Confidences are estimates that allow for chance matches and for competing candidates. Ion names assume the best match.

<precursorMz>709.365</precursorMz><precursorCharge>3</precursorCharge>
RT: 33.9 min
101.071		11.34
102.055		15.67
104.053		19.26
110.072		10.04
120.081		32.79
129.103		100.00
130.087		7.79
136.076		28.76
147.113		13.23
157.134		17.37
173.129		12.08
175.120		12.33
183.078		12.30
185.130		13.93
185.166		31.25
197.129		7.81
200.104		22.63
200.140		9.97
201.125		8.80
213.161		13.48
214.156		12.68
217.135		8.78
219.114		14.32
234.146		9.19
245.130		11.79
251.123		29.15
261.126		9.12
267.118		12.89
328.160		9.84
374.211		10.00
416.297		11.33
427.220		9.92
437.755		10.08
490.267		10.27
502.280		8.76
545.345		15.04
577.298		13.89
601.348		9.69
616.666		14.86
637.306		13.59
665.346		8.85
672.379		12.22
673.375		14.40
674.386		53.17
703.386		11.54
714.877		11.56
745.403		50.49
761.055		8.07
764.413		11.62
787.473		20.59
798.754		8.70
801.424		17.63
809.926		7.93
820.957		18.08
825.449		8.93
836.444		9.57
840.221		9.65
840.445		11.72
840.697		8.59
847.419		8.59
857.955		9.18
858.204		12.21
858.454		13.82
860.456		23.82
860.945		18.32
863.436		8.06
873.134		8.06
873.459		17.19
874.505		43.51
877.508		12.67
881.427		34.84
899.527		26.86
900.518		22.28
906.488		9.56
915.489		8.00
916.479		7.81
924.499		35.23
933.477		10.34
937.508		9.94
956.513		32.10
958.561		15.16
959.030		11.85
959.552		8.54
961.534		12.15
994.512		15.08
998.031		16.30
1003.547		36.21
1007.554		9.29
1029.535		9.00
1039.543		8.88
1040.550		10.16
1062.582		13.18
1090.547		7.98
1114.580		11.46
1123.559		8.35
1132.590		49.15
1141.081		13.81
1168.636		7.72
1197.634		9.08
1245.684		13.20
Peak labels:
147.113 y1
416.297 y3
545.345 y4
674.386 y5
787.473 y6
874.505 y7
437.755 y7^2+
1003.547 y8
502.280 y8^2+
1132.590 y9
1245.684 y10
745.403 y12^2+
809.926 y13^2+
860.456 y14^2+
924.499 y15^2+
616.666 y15^3+
998.031 y16^2+
637.306 b5
881.427 b7
994.512 b8
1123.559 b9
129.103 y1-H2O
130.087 y1-NH3
200.140 y3-NH3^2+
1114.580 y9-H2O
915.489 y15-H2O^2+
251.123 a2
102.055 imm E
104.053 imm M
120.081 imm F
Candidate: MFKTEPFIEESIEEIRK
Confidence: highly likely, 90%
Modified residues: none
Molecular formula: C96H152N22O30S
Theoretical neutral mass: 2125.0765 Da
Backbone bonds with an ion: 14 of 16
Protein's organism: Methanococcus maripaludis
Residues whose order the peaks leave open: P6-F7, I15-R16

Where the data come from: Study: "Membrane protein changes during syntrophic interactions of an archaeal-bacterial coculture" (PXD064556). Species listed for the study: Nitratidesulfovibrio vulgaris str. Hildenborough and Methanococcus maripaludis S2. Sample details: material: whole cells; medium: CCMA medium, anaerobic, 37 °C; time: stationary phase. Proteolysis: trypsin. MS instrument: Orbitrap Exploris 480 | fragmentation: HCD.